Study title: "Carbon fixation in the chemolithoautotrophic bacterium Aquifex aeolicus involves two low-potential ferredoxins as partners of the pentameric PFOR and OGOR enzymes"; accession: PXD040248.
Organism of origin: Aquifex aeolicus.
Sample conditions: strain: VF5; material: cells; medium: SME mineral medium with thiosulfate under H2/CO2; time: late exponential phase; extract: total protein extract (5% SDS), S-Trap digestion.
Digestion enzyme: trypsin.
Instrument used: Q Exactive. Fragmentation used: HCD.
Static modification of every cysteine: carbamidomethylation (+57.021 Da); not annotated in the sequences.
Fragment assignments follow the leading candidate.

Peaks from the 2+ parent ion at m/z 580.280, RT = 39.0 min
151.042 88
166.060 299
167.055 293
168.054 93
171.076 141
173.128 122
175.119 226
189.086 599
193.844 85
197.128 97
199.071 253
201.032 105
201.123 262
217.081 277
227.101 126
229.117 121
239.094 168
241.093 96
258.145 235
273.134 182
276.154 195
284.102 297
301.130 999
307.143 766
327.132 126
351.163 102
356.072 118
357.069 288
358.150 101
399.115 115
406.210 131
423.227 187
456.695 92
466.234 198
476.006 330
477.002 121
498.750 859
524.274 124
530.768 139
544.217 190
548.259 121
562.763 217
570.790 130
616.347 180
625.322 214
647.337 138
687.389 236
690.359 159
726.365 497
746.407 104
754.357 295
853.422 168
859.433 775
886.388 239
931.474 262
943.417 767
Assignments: 307.14 y2, 406.21 y3, 616.35 y5, 687.39 y6, 859.43 y8, 498.75 y9^2+, 301.13 b2, 358.15 b3, 544.22 b5, 754.36 b7, 853.42 b8, 273.13 a2
Suggested sequence: YHGDAPLVCK, probability 99%
Elemental formula: C51H78N14O15S; Matched intensity: 35%; Protein match: Tryptophan synthase beta chain 2 (trpB2, O67409); Location: 341-350; Species: Aquifex aeolicus; Observed mass: 1158.545 Da; Order not fixed by the main ion series: P6-L7, C9-K10